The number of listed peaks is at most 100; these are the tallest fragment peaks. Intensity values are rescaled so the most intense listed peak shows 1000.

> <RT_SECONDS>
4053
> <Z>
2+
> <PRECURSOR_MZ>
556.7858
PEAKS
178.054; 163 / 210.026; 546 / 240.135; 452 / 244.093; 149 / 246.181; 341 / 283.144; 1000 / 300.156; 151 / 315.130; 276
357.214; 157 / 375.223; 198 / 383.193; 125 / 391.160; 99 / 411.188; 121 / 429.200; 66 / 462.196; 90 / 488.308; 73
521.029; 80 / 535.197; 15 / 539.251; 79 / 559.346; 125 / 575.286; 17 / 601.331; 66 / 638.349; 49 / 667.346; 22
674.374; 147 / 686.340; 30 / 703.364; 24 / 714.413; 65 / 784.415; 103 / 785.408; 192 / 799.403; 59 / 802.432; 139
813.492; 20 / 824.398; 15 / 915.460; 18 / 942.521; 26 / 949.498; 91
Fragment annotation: 244.093 int. QD, 246.181 y2, 283.144 a2, 300.156 int. DAI, 315.130 int. QDA, 357.214 y3-H2O, 375.223 y3, 391.160 int. FQD, 429.200 int. DAIE, 462.196 int. FQDA, 488.308 y4, 559.346 y5, 674.374 y6, 784.415 y7-H2O, 785.408 y7-NH3, 802.432 y7, 949.498 y8
Proposed peptide: YFQDAIEKV
P(correct): 99%
Mods: none | Chemical formula: C52H77N11O16 | Theoretical neutral mass: 1111.5550 Da | Error: +1.9 ppm | Share of listed intensity explained: 63% | Cleavages seen: 7 of 8 | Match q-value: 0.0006 | Source protein: Type-4 ice-structuring protein LS-12 (AFP4, B9EPP5) | Residues: 37-45 | Residues whose order the peaks leave open: K8-V9

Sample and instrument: Taxon: Salmo salar. Sample conditions: material: blood plasma. Proteins were digested with trypsin. Instrument | Q Exactive.